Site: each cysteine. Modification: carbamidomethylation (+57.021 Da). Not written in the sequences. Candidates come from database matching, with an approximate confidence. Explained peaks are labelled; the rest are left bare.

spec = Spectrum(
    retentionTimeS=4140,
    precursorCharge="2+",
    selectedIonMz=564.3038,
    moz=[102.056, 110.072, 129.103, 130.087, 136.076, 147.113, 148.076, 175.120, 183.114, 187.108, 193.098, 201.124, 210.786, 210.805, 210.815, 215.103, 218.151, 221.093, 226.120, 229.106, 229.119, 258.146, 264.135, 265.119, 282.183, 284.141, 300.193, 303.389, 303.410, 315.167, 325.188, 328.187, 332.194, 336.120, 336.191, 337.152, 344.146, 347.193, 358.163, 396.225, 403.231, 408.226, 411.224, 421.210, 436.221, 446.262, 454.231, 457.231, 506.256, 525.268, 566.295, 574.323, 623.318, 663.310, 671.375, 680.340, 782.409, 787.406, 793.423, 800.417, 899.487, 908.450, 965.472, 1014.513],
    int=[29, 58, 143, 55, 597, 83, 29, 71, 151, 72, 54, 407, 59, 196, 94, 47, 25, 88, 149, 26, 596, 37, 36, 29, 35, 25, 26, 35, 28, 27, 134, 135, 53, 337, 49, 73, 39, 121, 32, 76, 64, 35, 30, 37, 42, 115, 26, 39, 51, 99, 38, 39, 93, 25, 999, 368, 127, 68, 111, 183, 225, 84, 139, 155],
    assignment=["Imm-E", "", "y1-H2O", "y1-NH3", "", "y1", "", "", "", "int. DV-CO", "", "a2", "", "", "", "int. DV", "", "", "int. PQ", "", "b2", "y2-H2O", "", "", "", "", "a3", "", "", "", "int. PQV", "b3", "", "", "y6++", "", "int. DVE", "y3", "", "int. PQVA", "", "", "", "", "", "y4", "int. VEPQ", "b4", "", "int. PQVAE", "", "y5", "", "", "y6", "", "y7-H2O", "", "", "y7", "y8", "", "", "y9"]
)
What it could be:
- LDVEPQVAEK (confidence 0.99)
Formula: C49H82N12O18 | Monoisotopic mass: 1126.5870 Da | Mass error: +5.4 ppm | Peptide ends: one end was not made by the enzyme | Order not fixed by the main ion series: A8-E9

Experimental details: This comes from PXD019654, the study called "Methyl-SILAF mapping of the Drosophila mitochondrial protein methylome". Derived from Drosophila melanogaster. The peptides result from digestion with trypsin. Fragmentation technique: HCD.